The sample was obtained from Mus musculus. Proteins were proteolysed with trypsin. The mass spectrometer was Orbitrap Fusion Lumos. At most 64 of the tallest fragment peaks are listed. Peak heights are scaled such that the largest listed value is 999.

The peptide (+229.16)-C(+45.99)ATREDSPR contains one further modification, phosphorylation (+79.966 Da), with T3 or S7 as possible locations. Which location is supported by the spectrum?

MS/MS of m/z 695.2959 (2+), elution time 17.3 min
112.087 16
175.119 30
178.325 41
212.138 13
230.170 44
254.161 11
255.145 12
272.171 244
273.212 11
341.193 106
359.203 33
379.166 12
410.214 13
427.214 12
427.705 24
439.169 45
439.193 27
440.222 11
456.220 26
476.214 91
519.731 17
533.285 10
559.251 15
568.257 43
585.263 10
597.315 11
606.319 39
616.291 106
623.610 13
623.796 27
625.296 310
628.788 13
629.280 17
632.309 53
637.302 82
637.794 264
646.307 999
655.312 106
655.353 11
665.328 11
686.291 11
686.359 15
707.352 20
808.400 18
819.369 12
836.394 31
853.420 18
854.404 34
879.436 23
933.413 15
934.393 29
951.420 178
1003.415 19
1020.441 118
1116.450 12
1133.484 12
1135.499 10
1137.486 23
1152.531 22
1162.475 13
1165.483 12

Site = S7; peptide = (+229.16)-C(+45.99)ATREDS(+79.97)PR. On the basis of y3+ at 439.169, b6++ at 476.214 and b6+ at 951.420, the site that fits is S7, not T3.

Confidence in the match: 99%
Matched peaks: y1+ (175.119), y2+ (272.171), y3+ (439.169), b1+ (379.166), b4+ (707.352), b5+ (836.394), b6+ (951.420), b6++ (476.214), y2-H2O+ (254.161), y2-NH3+ (255.145), y3-H3PO4+ (341.193), y4-H3PO4+ (456.220), y5-H3PO4+ (585.263), b5-NH3+ (819.369), b6-H2O+ (933.413), b6-NH3+ (934.393), b7-H3PO4+ (1020.441), b8-H3PO4++ (559.251), a5+ (808.400), prec-H3PO4++ (646.307), prec-H2O++ (686.291), imm(R-NH3) (112.087), whole tag (230.170)